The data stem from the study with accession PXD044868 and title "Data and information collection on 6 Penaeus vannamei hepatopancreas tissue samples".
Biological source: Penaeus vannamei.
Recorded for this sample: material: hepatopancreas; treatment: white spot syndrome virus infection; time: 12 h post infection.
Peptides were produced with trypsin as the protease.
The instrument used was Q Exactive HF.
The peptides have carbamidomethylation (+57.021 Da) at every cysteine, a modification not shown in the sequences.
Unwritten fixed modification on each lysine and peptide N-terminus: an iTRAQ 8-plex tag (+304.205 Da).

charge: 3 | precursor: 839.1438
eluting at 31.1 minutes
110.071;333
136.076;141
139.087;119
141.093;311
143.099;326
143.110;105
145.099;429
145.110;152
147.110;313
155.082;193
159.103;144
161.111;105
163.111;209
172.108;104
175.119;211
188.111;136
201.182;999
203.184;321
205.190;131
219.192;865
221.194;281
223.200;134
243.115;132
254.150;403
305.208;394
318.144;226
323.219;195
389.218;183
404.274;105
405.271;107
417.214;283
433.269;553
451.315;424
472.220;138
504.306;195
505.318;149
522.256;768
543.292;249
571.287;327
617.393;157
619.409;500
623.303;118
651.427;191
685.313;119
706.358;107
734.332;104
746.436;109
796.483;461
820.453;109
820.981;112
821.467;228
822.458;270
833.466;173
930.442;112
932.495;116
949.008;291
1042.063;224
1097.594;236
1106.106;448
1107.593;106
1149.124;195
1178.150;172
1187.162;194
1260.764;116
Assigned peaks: y1 +K = 451.32 | y3 +PA = 619.41 | y9 = 1260.76 | y13^2 = 820.98 | y17^2 = 1042.06 | b1 +Q = 433.27 | b2 +A = 504.31 | b3 +L = 617.39 | b4 +E = 746.44 | b6 +EG = 932.50 | b15^2 = 949.01 | a1 = 405.27 | precursor-17^3 = 833.47 | immonium H = 110.07
Putative IDs:
* QALEEGHSVTAVVRDPAK, confident
Mods: only the fixed ones; Molecular formula: C95[13C]14H183N31[15N]2O34; Theoretical neutral mass: 2514.4016 Da; Mass error: +3.2 ppm; Explained intensity: 21%; Bond coverage: 9 of 17; Observed mass: 2514.410 Da; Residues whose order the peaks leave open: H7-V9, T10-D15, P16-A17